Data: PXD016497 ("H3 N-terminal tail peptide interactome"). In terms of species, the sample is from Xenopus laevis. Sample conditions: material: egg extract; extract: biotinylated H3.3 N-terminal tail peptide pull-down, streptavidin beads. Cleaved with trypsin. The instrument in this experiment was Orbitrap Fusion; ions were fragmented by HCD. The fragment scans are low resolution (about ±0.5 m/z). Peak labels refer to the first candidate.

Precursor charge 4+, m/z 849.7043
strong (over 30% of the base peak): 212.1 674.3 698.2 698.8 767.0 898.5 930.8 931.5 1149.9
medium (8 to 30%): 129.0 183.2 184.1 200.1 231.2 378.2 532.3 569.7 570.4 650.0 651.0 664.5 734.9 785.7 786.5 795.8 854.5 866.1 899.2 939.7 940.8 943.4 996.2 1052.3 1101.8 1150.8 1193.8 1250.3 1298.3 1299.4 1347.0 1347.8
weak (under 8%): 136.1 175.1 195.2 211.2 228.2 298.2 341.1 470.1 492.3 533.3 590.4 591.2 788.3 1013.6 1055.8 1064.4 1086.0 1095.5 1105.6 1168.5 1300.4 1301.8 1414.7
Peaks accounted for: 136.1: immonium Y; 175.1: y1; 231.2: b2-18; 378.2: b3-18; 532.3: y4; 533.3: y4 13C; 570.4: y15^3+; 590.4: b5-17; 664.5: y18^3+; 767.0: y21^3+; 795.8: y22^3+; 854.5: y15^2+; 866.1: y24^3+; 898.5: b8; 930.8: y26^3+; 939.7: y17^2+; 996.2: y18^2+; 1095.5: y9; 1149.9: y21^2+; 1298.3: y24^2+; 1347.0: y25^2+; 1414.7: y12
Proposed sequence: FTFPNPPPLSPPILGLHGVDFGYSGQKPLFR
Probability correct: 99%
Elemental formula: C164H239N39O40; Error: +0.4 ppm; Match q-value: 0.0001; Measured neutral mass: 3394.788 Da